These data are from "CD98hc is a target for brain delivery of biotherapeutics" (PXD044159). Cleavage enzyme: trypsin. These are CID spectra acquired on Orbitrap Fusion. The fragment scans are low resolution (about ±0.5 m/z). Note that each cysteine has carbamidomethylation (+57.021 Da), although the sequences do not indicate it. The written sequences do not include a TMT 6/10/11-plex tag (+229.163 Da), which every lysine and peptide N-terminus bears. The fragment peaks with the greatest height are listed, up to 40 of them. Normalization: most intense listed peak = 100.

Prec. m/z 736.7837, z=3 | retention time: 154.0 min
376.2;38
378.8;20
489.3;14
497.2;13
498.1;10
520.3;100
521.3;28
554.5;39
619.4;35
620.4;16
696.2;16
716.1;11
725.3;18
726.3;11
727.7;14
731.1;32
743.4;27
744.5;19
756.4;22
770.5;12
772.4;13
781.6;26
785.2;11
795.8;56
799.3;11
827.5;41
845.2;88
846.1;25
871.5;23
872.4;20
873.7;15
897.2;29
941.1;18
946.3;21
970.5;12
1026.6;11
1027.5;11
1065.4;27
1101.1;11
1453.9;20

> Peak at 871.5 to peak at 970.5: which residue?
The spacing comes out at 99.0. That corresponds to valine (V), residue mass 99.1.

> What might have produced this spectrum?
VISTIPATLLVDHVGSK
Confidence: almost certain
Runners-up: none

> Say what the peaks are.
376.2 y1
378.8 y5^2
489.3 y12^3
520.3 y3
521.3 y3 iso1
554.5 b9-H2O^2
619.4 y4
620.4 y4 iso1
725.3 b5-H2O or y12-NH3^2
731.1 parent-H2O^3
743.4 b5
756.4 y5
795.8 b13^2
845.2 b14^2
871.5 y6
873.7 b15^2
970.5 y7

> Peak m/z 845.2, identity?
m/z 845.2, ion b14^2, the first 14 residues (VISTIPATLLVDHV), charge 2+.

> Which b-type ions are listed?
b5, b13, b14 and b15.

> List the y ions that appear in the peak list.
y1, y3, y4, y5, y6, y7 and y12.

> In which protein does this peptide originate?
Solute carrier family 2, facilitated glucose transporter member 12 (SLC2A12, Q8TD20), residues 328 to 344.